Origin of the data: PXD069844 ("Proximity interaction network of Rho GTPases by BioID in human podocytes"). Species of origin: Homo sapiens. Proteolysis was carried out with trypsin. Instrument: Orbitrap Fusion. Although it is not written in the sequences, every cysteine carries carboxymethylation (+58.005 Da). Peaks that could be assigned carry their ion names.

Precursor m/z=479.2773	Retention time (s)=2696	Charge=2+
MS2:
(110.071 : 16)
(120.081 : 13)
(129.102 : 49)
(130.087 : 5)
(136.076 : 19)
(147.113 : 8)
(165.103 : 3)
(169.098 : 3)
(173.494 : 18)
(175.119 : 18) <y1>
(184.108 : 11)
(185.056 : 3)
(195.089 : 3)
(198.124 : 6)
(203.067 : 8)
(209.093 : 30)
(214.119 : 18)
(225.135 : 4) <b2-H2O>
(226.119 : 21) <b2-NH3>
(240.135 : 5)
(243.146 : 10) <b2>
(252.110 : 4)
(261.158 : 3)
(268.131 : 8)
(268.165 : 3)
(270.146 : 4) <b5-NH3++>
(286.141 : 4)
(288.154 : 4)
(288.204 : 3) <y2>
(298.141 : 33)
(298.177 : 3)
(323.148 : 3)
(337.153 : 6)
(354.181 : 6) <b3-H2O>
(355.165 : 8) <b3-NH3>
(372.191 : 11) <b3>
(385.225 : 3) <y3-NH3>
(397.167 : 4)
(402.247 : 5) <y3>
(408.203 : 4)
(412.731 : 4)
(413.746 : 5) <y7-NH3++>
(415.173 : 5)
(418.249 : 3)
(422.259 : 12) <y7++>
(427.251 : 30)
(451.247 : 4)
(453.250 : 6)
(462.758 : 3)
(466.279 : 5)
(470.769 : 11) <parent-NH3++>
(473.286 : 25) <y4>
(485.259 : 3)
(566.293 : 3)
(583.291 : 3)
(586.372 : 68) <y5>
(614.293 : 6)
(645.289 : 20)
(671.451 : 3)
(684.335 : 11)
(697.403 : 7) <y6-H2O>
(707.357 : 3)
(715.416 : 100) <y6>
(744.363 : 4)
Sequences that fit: {"NKELANIR": "firm"}
PTMs: none | Chemical formula: C40H72N14O13 | Theoretical neutral mass: 956.5403 Da | Precursor error: -0.3 ppm | Matched intensity: 44% | Peptide ends: one end was not made by the enzyme